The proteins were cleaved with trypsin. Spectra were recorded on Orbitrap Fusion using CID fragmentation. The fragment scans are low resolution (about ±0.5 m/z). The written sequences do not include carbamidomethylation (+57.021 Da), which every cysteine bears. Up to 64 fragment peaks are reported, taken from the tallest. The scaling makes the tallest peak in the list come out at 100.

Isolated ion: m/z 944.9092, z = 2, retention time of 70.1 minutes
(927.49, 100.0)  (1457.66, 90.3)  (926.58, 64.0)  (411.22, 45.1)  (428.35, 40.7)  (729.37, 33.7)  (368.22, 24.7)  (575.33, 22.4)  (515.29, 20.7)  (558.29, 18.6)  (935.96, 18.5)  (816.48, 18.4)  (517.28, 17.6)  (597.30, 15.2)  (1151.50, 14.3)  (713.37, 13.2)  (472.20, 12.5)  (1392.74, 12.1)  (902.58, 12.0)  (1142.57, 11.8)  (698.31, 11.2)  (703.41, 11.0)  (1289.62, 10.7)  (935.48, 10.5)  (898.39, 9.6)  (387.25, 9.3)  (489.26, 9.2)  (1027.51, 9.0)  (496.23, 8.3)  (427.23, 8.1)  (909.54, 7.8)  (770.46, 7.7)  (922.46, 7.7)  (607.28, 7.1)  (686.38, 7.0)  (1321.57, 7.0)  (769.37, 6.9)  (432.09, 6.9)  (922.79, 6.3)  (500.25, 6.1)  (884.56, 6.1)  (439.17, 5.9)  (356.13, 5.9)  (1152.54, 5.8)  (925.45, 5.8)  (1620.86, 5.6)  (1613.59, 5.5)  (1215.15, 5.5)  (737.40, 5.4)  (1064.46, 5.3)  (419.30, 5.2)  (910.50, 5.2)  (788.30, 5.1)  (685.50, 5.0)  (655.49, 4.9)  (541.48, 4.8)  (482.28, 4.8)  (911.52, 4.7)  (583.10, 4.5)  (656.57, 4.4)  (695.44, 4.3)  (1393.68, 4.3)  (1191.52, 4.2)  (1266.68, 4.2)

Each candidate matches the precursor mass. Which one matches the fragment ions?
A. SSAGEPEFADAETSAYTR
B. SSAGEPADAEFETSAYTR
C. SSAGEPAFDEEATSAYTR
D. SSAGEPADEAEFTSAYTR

The answer is SSAGEPAFDEEATSAYTR, option C. The b and y ions that match come to 9 for A, 9 for B, 13 for C and 9 for D.

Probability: 99%
Peak assignments:
| m/z | ion |
|---|---|
| 1457.66 | y13 |
| 729.37 | b8-H2O or y13^2+ |
| 935.96 | parent-H2O^2+ |
| 597.30 | y5 |
| 1142.57 | y10 |
| 698.31 | y6 |
| 1289.62 | y11 |
| 898.39 | y8 |
| 1027.51 | y9 |
| 769.37 | y7 |
| 432.09 | b5 |
| 439.17 | y3 |
| 1613.59 | b16 |
| 1191.52 | b12 |